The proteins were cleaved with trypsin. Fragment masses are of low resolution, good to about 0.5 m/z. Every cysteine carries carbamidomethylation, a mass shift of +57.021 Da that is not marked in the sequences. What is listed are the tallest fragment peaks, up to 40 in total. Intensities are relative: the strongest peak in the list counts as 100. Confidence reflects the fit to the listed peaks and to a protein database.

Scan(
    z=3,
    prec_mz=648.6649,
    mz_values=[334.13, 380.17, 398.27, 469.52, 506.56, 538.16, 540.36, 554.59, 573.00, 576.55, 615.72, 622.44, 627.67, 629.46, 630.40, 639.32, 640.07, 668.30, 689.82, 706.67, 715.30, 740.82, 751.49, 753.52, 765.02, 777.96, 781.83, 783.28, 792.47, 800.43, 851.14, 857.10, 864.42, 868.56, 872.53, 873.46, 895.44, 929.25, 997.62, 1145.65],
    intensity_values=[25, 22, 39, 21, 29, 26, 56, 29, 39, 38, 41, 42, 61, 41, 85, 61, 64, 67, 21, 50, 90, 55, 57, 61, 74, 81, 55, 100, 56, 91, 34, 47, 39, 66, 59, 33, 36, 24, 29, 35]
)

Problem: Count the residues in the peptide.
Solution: It has 19 residues.

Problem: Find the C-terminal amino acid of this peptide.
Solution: That is lysine (K).

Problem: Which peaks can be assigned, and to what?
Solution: y5 at 540.36 | y10 2+ at 573.00 | y11 2+ at 622.44 | b7 at 630.40 | y6 at 668.30 | y13 2+ at 715.30 | y14 2+ at 765.02 | b9 or y15 2+ at 800.43 | b17-H2O 2+ at 851.14 | y8 at 868.56 | y17 2+ at 872.53 | b18 2+ at 895.44 | y9 at 997.62

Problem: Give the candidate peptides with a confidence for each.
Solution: {"EAGSAVDAVFESIQNSLAK(+8)": "99%"}